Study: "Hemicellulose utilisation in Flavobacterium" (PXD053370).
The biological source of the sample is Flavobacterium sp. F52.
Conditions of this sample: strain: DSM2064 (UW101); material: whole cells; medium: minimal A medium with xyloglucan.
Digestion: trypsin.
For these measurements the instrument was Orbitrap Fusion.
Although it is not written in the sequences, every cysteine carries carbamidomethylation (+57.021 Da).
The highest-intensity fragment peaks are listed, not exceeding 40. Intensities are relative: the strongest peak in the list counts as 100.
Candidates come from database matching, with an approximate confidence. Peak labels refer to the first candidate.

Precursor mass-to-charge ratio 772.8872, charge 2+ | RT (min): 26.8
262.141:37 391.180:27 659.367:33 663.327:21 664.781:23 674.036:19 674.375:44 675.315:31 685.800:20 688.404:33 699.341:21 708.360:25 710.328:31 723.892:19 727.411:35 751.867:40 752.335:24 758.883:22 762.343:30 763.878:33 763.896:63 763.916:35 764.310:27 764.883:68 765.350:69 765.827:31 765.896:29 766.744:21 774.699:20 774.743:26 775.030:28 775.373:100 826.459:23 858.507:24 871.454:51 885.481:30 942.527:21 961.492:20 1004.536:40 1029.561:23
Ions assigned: 262.141 y(2) +DK | 391.180 y(3) +E | 727.411 b(6) | 871.454 b(8) +GS | 763.878 prec-H2O++
Peptide: RENILTGSPWEDK
Confidence: fairly high
PTMs: none | Precursor mass error: -2.1 ppm | Backbone bonds with an ion: 4 of 12 | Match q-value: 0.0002 | Neutral mass: 1543.760 Da